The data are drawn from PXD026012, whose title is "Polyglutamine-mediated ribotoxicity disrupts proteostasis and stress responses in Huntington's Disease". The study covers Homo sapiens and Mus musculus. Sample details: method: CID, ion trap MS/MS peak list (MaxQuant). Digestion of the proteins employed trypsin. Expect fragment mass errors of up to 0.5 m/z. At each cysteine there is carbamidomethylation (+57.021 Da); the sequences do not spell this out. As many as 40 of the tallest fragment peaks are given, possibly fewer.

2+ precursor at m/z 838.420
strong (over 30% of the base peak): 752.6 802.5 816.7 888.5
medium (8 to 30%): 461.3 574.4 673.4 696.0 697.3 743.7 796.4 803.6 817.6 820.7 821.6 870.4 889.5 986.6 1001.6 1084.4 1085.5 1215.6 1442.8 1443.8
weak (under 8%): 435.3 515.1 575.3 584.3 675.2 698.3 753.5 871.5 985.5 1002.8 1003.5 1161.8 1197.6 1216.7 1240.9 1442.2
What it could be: {"[+43.0058]-EINDCIGGTVLNISK": "strong, 85%"}
Modifications: carbamylation on the N-terminus | Explained intensity: 60% | Bonds covered: 9 of 14 | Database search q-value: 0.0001 | Stretches of unproven order: N3-D4, G7-T9, N12-I13, S14-K15
Explained peaks: 461.3 y4, 574.4 y5 +L, 673.4 y6 +V, 888.5 y9 +GGT, 1001.6 y10 +I, 1161.8 y11 +C, 696.0 y13++ +ND, 752.6 y14++ +I, 515.1 b4, 675.2 b5 +C, 1003.5 b9, 1215.6 b11 +VL, 1442.8 b13 +NI, 985.5 b9-H2O, 1084.4 b10-H2O, 1197.6 b11-H2O, 575.3 y5 isotope, 889.5 y9 isotope, 1002.8 y10 isotope, 1216.7 b11 isotope, 1443.8 b13 isotope